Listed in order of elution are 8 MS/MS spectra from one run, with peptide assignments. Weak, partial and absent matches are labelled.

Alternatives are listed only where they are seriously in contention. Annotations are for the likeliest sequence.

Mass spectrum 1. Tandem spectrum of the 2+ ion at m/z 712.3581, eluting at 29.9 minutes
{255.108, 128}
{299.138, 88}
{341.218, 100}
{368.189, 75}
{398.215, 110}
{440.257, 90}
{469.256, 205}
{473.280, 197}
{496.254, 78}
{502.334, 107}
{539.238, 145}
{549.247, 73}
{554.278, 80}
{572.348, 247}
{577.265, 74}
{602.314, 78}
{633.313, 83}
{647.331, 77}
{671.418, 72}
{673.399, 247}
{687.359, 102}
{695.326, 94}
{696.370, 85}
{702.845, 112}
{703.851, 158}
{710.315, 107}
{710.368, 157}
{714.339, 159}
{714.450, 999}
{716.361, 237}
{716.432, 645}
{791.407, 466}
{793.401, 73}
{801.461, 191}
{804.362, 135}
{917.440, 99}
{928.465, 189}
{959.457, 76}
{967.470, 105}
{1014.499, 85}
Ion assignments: 791.407: y6 | 928.465: y7 +H | 255.108: b2 +[Delta:H(2)C(2)]-NN | 368.189: b3 +L | 496.254: b4 +Q | 633.313: b5 +H | 703.851: prec-17^2+
Call: [Delta:H(2)C(2)]-NNLQHPNEYIR
Confidence: very low
Other possibilities: none close

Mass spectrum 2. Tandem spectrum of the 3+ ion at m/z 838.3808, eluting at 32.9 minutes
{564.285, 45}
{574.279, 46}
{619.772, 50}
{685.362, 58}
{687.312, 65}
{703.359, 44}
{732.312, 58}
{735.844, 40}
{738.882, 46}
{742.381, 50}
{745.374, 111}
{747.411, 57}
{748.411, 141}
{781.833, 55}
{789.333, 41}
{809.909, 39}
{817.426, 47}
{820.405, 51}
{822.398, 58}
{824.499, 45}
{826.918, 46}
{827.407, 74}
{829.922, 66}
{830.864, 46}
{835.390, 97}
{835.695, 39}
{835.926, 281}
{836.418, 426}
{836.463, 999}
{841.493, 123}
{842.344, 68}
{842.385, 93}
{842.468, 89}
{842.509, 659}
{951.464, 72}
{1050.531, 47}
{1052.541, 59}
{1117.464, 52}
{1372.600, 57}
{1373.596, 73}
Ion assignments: 951.464: y9 | 1050.531: y10 +V | 1117.464: b11 | 781.833: b15^2+
Call: AN[Deamidated]AASDEKEAESMQVDSTATTVEK
Confidence: low
Other possibilities: none close

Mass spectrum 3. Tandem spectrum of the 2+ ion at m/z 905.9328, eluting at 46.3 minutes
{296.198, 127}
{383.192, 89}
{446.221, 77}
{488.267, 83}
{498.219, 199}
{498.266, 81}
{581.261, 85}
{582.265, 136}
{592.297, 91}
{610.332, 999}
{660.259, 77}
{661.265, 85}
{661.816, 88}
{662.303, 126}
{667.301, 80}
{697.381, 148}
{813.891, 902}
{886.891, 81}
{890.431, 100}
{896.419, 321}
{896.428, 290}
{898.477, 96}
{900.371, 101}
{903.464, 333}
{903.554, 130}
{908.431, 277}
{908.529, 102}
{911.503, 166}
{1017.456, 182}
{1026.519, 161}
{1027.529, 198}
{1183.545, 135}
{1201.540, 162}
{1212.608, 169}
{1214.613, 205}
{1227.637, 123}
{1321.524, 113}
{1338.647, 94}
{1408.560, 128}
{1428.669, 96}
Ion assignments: 610.332: y6 | 911.503: y9 +STL | 1026.519: y10 +D | 1212.608: y11 +W | 1428.669: y13 +DT | 813.891: y15^2+ +PT | 383.192: b4 | 498.219: b5 +D | 900.371: b8 +TWD | 1201.540: b11 +STL | 581.261: b6-18 | 1027.529: y10 13C
Call: PSPTDTWDSTLPGPPSR
Confidence: fairly high
Other possibilities: none close

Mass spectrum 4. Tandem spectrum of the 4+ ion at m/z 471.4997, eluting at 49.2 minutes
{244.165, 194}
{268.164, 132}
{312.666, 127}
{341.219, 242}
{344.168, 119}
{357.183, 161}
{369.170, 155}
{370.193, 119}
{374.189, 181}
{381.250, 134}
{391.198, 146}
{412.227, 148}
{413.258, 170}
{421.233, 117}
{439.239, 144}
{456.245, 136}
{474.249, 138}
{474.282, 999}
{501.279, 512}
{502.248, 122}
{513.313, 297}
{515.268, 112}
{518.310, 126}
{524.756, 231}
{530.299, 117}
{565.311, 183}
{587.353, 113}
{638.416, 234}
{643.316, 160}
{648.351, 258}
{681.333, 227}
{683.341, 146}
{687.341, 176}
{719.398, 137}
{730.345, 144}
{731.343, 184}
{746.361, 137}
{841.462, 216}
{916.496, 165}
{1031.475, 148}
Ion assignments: 374.189: y6^2+ | 524.756: y9^2+ +SDV | 683.341: y12^2+ +FAV | 268.164: b2 +[Delta:H(2)C(2)]-QL | 381.250: b3 +L | 518.310: b4 +H | 413.258: y3-17 | 643.316: y5-17 | 730.345: y6-17 | 1031.475: y9-17 | 501.279: b4-17 | 648.351: b5-17 | 719.398: b6-17
Call: [Delta:H(2)C(2)]-QLLHFAVSDVSDDVRR
Confidence: low
Other possibilities: none close

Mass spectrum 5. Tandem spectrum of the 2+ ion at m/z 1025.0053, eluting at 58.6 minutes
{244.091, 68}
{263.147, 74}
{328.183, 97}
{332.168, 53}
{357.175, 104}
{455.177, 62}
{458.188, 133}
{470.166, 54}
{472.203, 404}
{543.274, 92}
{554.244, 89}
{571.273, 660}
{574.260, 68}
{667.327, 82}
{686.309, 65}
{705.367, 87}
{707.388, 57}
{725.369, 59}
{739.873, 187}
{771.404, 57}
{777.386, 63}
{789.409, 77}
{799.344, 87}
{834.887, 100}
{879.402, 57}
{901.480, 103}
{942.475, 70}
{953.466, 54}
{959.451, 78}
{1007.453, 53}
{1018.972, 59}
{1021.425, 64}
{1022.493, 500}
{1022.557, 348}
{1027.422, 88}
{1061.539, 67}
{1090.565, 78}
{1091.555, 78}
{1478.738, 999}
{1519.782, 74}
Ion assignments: 1090.565: y10 | 1478.738: y13 +PYQ | 739.873: y13^2+ | 789.409: y14^2+ +V | 244.091: b2 +NE | 357.175: b3 +I | 472.203: b4 +D | 571.273: b5 +V | 959.451: b8 +PYQ | 455.177: b4-17 | 554.244: b5-17 | 543.274: a5
Call: NEIDVPYQN[Deamidated]DTAISVLEK
Confidence: medium
Other possibilities: none close

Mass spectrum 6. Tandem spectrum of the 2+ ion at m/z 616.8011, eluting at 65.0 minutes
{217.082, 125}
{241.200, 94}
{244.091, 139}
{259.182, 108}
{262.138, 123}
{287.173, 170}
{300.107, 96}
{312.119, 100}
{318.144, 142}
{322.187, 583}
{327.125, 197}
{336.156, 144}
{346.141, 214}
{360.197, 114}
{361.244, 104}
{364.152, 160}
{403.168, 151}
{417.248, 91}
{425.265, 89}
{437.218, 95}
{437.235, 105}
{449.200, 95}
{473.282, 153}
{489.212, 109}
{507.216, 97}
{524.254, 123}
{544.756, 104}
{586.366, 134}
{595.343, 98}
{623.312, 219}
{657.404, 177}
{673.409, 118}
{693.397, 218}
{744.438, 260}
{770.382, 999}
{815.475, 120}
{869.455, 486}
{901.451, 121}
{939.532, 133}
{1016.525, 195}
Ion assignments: 322.187: y2 +FR | 437.218: y3 +D | 524.254: y4 +S | 623.312: y5 +V | 770.382: y6 +F | 869.455: y7 +V | 1016.525: y8 +F | 217.082: b2 +[Acetyl]-SS | 364.152: b3 +F | 507.216: y4-17 | 346.141: b3-18 | 336.156: a3
Call: [Acetyl]-SSFVFVSDFR
Confidence: fairly high
Other possibilities: none close

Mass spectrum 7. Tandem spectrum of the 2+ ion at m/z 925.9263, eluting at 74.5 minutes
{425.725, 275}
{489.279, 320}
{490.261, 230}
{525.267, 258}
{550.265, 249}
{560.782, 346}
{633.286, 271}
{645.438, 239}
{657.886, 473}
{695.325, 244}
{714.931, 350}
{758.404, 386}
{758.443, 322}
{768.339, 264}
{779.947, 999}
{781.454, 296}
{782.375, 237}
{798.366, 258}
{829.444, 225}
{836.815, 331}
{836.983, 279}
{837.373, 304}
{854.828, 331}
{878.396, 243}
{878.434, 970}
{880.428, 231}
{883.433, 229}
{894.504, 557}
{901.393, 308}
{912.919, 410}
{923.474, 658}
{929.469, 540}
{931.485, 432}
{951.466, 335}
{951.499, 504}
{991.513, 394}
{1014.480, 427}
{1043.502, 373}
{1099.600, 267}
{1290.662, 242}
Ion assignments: none made
Call: unassigned

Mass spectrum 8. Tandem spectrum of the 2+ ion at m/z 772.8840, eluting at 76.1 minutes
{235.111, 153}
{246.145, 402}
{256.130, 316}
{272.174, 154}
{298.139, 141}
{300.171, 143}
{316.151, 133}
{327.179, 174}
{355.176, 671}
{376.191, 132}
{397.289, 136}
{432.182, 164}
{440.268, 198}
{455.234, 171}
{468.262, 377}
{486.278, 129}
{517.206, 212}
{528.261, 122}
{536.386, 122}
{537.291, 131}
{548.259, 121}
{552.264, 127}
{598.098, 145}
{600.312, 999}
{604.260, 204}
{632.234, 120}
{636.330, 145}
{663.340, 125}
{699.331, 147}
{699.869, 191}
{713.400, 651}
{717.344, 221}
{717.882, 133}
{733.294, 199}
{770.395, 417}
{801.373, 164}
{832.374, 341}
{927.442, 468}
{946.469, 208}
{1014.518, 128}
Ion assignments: 246.145: y2 +LN | 600.312: y5 +PAW | 713.400: y6 +L | 316.151: b3 +DSI | 733.294: b7 | 832.374: b8 +V | 298.139: b3-18 | 927.442: b9-18 | 355.176: PAW internal | 468.262: LPAW internal
Call: DSIDSSQVLPAWLN
Confidence: fairly high
Other possibilities: none close

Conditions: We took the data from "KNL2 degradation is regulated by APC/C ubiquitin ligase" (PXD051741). Sample species: Arabidopsis thaliana. Sample details: extract: IgG bead affinity purification, in-gel tryptic digest. Digestion enzyme: trypsin. Instrument: maXis.